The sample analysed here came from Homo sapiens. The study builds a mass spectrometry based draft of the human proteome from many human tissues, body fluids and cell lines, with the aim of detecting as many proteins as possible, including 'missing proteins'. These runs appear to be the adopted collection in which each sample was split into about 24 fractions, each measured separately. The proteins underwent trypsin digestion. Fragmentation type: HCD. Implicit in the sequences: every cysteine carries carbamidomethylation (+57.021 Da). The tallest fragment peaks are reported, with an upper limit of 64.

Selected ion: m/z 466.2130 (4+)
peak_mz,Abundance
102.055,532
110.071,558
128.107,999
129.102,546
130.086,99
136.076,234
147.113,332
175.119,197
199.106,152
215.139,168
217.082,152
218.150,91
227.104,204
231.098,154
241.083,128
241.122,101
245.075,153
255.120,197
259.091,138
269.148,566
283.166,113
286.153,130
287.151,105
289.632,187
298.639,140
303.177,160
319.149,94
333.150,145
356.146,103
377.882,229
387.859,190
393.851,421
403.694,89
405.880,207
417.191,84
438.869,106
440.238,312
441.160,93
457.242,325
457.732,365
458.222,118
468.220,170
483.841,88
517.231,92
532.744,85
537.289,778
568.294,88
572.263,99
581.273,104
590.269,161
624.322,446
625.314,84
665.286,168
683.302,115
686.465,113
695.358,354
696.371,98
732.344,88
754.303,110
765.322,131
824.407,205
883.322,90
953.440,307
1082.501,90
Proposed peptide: (+42.01)-LSEHSSPEEEASPHQR
Estimated probability: 99%
Formula: C76H116N24O31 | Mass error: -0.5 ppm | From protein: Protein phosphatase 1 regulatory subunit 1B (PPP1R1B, Q9UD71) | Measured neutral mass: 1860.823 Da | Stretches of unproven order: L1-H4
Marked peaks: y1 +R 175.119 | y2 +Q 303.177 | y3 +H 440.238 | y4 +P 537.289 | y4^2 269.148 | y5 +S 624.322 | y6 +A 695.358 | y7 +E 824.407 | y8 +E 953.440 | y9 +E 1082.501 | y10^2 +P 590.269 | y10^3 393.851 | b4^2 255.120 | b5^2 +S 298.639 | b6 +S 683.302 | y2-17 286.153 | y7-18^2 403.694 | y8-18^2 468.220 | y9-18^2 532.744 | y10-18^2 581.273 | b5-18^2 289.632 | b6-18 665.286 | b6-18^2 333.150 | a1 128.107 | a2 215.139 | internal PE-28 199.106 | internal SE 217.082 | internal PE 227.104 | internal EE-28 231.098 | internal EE-18 241.083 | internal EE 259.091 | internal PEE 356.146 | Imm-E 102.055 | Imm-H 110.071